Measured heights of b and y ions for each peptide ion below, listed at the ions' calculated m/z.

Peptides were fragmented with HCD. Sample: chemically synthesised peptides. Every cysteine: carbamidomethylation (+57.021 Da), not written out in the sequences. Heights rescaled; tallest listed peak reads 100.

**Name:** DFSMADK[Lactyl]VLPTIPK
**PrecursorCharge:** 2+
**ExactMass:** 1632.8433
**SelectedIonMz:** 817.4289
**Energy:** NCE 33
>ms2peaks
(147.113, 24) y1
(244.166, 100) y2
(263.103, 29) b2
(350.135, 29) b3
(357.250, 7) y3
(552.212, 5) b5
(555.350, 69) y5
(667.239, 3) b6
(668.434, 24) y6
(767.503, 13) y7
(867.355, 8) b7
(966.424, 4) b8
(967.619, 11) y8
(1082.646, 23) y9
(1153.683, 27) y10
(1284.723, 5) y11
(1371.755, 4) y12

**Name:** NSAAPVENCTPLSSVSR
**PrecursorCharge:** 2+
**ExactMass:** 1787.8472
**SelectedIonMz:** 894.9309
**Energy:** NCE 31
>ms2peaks
(175.119, 42) y1
(202.082, 99) b2
(262.151, 11) y2
(273.119, 100) b3
(344.156, 28) b4
(361.219, 2) y3
(441.209, 14) b5
(448.251, 6) y4
(535.283, 21) y5
(723.356, 26) y13++
(745.420, 42) y7
(846.468, 18) y8
(1006.499, 9) y9
(1120.542, 18) y10
(1249.584, 15) y11
(1341.610, 4) b13
(1445.705, 19) y13

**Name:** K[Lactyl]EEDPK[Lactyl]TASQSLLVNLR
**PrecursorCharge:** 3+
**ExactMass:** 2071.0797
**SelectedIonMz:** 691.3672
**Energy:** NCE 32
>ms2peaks
(175.119, 63) y1
(288.203, 13) y2
(307.703, 6) y5++
(330.166, 28) b2
(402.246, 37) y3
(436.206, 4) b6++
(459.209, 27) b3
(486.730, 17) b7++
(501.314, 99) y4
(522.248, 14) b8++
(565.764, 14) b9++
(574.235, 69) b4
(614.398, 100) y5
(671.288, 15) b5
(673.310, 23) b11++
(727.482, 33) y6
(749.933, 7) y13++
(786.394, 3) b13++
(814.515, 97) y7
(871.404, 24) b6
(942.573, 42) y8
(972.452, 14) b7
(1029.605, 36) y9
(1043.489, 12) b8
(1100.642, 12) y10
(1130.521, 6) b9
(1201.690, 23) y11
(1345.612, 2) b11
(1401.806, 1) y12

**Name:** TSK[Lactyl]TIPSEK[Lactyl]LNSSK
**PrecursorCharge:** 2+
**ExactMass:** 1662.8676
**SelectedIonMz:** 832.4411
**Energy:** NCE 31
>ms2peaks
(147.113, 19) y1
(189.087, 2) b2
(234.145, 9) y2
(321.177, 3) y3
(389.203, 29) b3
(435.220, 9) y4
(490.251, 15) b4
(748.420, 5) y6
(787.420, 2) b7
(877.463, 4) y7
(1061.547, 100) y9
(1174.631, 10) y10
(1275.679, 17) y11
(1430.737, 3) b12